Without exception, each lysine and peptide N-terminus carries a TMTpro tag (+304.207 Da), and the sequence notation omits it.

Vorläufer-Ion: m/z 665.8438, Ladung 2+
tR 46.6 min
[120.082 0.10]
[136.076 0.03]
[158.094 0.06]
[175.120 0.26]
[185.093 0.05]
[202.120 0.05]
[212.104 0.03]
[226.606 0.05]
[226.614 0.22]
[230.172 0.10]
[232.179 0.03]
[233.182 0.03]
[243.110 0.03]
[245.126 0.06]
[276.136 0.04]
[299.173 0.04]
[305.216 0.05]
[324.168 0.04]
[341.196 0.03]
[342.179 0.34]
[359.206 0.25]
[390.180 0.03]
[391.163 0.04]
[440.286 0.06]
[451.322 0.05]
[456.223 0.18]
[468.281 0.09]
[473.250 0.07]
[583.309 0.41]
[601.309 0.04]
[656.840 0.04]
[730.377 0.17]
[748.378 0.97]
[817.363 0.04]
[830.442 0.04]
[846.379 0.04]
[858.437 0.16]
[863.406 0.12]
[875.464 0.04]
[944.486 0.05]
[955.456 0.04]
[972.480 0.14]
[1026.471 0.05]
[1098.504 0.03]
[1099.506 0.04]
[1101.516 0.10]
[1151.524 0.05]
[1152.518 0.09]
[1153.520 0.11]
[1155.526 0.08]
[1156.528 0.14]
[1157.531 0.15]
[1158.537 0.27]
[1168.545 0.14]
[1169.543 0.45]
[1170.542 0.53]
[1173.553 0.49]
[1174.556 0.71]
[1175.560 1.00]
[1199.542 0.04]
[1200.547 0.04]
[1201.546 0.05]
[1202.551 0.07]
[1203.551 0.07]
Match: YDFQNPSR
Chance of being right: 0.99
Chemical formula: C53[13C]7H88N14[15N]2O18; Intensity explained: 41%; Cleavages seen: 6 of 7; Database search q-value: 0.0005; Protein: SWI/SNF complex subunit SMARCC2 (Smarcc2, Q6PDG5); Location: 109-116; Observed mass: 1329.673 Da
Peak assignments: y1 +R (175.120) | y3 +PS (359.206) | y4 +N (473.250) | y5 +Q (601.309) | y6 +F (748.378) | y7 +D (863.406) | b1 +Y (468.281) | b2 +D (583.309) | b3 +F (730.377) | b4 +Q (858.437) | b5 +N (972.480) | y1-17 (158.094) | y2-17 (245.126) | y3-18 (341.196) | y3-17 (342.179) | y4-17 (456.223) | y7-17 (846.379) | b5-17 (955.456) | a1 (440.286) | a4 (830.442) | a5 (944.486) | parent-18(2+) (656.840) | int. FQN (390.180) | int. DFQ (391.163) | imm. F (120.082) | imm. Y (136.076) | tag ion (305.216)

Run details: Organism(s): Mus musculus. Neocortex tissue fractions run on short gels, in-gel trypsin digestion, TMT 18-plex labelling, pooling, basic pH reverse phase fractionation, nano C18 LC-MS/MS (90 min gradient) in data-dependent HCD mode on an Orbitrap. Recorded for this sample: run type: fraction series; material: neocortex; fraction: basic pH fraction 64. Proteolytic enzyme: trypsin. The instrument in this experiment was Orbitrap Exploris 480; ions were fragmented by HCD.